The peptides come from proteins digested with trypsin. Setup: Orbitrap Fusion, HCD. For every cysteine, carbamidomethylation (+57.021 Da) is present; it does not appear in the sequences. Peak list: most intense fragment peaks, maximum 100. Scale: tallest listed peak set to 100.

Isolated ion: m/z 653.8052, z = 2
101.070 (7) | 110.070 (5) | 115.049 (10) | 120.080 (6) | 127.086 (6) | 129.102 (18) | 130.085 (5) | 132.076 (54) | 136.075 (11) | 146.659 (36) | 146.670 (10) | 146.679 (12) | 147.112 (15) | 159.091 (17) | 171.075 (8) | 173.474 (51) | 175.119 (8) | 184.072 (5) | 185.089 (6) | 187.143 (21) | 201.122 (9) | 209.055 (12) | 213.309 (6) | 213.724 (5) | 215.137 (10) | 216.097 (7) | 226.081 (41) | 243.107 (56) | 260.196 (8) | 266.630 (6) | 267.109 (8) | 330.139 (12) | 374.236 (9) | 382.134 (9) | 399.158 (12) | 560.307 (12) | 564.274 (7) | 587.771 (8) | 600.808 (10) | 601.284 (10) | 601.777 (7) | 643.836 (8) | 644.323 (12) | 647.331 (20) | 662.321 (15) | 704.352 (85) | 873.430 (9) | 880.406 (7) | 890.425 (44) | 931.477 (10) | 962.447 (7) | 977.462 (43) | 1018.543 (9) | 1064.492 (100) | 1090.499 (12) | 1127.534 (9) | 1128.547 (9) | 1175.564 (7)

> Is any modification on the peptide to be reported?
No, there is none to report.

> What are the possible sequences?
NQSSWGSGENIK
Est. probability: 0.99

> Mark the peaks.
101.070 is imm Q, 129.102 is y1-18, 130.085 is y1-17, 147.112 is y1, 159.091 is imm W, 216.097 is QS internal, 226.081 is b2-17, 243.107 is b2, 260.196 is y2, 330.139 is b3, 374.236 is y3, 399.158 is b4-18, 587.771 is y11-18^2, 647.331 is y6, 704.352 is y7, 890.425 is y8, 977.462 is y9, 1064.492 is y10

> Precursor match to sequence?
The calculated value is m/z 653.8047, and the resulting error is +0.7 ppm.

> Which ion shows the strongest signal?
m/z 1064.492 = y10; the last 10 residues (SSWGSGENIK), charge 1+.

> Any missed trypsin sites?
Missed cleavages: none.

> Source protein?
Lamin-B1 (H4Q32_024147, A0ABQ8KZ33), residues 603 to 614; it is shared, with other genes numbering 1.